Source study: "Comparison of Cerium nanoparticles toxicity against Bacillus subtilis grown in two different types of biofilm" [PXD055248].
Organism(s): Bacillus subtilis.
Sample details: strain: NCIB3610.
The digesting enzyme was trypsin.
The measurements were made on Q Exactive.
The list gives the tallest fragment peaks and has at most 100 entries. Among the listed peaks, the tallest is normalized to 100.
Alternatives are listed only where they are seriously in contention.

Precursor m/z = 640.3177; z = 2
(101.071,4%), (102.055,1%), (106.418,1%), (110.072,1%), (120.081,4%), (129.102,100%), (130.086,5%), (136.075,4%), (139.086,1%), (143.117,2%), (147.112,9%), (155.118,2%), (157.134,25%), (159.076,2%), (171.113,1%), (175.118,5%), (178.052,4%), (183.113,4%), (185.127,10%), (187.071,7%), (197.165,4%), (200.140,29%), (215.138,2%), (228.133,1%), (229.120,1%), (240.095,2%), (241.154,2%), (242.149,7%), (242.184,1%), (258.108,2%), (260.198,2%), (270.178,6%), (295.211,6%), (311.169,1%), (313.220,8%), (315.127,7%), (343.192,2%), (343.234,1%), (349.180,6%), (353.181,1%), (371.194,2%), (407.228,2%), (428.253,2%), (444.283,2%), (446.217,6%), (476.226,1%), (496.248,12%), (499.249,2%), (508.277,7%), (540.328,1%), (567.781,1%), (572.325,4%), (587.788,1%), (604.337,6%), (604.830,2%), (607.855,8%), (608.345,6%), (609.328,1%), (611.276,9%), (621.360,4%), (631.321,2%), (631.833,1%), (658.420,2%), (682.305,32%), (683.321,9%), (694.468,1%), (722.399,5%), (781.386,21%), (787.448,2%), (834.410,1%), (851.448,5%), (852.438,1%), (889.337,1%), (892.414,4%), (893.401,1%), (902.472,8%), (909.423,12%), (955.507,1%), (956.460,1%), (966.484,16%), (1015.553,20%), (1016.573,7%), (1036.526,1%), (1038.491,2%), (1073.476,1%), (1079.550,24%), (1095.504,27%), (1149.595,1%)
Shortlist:
#1 ALGEQVADFSSR [secure, 99%]
Calculated mass: 1278.6204 Da
Share of listed intensity explained: 33%
Protein: Minor extracellular protease Vpr (vpr, P29141)
Taxon: Bacillus subtilis
Precursor neutral mass: 1278.621 Da
Order not shown by the fragments: A1-L2
Identified fragments: 101.071 [Q immonium] | 102.055 [E immonium] | 120.081 [F immonium] | 157.134 [a2] | 175.118 [y1] | 185.127 [b2] | 242.149 [b3] | 315.127 [int. GEQ] | 349.180 [y3] | 353.181 [b4-H2O] | 371.194 [b4] | 446.217 [y8-H2O++] | 496.248 [y4] | 499.249 [b5] | 611.276 [y5] | 631.321 [parent-H2O++] | 682.305 [y6] | 781.386 [y7] | 892.414 [y8-NH3] | 1038.491 [y9] | 1095.504 [y10]
Probable co-eluting peptide: AKLDETLTM(+15.99)LK (2+), giving 147.112 [y1] | 200.140 [b2] | 260.198 [y2] | 313.220 [b3] | 407.228 [y3] | 508.277 [y4] | 621.360 [y5] | 851.448 [y7] | 966.484 [y8]